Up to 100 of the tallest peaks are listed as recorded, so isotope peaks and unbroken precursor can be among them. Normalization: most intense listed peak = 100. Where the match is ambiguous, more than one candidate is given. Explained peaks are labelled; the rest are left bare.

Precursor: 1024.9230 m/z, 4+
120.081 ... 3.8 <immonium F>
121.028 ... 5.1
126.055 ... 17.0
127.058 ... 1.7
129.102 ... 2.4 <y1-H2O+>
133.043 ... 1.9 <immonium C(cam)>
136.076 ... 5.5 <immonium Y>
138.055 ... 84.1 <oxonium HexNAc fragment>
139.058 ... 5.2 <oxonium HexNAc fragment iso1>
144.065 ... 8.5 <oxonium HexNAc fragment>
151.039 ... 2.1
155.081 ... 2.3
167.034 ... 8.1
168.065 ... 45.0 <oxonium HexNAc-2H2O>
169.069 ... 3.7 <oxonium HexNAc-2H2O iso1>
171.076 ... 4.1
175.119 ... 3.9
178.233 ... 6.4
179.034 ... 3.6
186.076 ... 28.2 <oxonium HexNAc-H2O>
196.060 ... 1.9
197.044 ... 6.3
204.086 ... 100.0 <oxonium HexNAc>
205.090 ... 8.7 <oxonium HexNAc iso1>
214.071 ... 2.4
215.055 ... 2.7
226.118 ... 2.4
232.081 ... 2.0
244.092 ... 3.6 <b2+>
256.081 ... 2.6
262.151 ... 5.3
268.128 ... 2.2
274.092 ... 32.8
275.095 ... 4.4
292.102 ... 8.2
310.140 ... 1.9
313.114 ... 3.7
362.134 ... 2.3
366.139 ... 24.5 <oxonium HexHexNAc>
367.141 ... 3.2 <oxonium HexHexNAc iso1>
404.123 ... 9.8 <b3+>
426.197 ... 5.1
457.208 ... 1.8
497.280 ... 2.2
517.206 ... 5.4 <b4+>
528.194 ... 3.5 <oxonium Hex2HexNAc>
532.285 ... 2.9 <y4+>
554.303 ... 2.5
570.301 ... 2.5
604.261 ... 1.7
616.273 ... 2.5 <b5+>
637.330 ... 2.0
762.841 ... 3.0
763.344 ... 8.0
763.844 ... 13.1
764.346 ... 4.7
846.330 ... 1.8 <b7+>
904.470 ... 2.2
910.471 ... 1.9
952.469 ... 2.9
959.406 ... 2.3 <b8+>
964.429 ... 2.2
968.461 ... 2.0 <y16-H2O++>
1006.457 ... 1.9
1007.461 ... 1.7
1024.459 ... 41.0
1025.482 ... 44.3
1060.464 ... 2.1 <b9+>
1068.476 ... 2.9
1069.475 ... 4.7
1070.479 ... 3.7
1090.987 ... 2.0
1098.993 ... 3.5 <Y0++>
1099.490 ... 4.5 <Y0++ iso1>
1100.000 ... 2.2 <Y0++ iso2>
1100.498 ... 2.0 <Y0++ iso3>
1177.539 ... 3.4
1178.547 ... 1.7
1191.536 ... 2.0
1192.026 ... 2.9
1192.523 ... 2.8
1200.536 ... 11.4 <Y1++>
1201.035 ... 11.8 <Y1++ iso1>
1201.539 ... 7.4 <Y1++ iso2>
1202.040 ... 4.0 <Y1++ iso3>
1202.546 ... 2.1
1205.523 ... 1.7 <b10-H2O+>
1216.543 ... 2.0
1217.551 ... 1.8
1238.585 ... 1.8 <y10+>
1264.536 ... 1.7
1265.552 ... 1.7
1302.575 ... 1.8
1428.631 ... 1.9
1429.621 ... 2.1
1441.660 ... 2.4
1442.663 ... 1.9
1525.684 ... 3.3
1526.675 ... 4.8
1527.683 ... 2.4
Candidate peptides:
#1 DQC[+57.0215]IVDDITYNVNDTFHK, glycosylated (about 1899 Da of glycan, composition uncertain), taking the precursor as the M+1 isotope peak, probability 90%

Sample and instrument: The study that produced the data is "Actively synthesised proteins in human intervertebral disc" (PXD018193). Biological source: Homo sapiens. Experimental condition: material: annulus fibrosus; treatment: ex vivo explant culture with heavy arginine and lysine in hypoxia (1% oxygen); time: 7 days; medium: arginine- and lysine-free alpha-MEM with 10% dialysed FBS, Arg6 and Lys4. Digest: trypsin. Spectra from Orbitrap Fusion Lumos, fragmentation method HCD.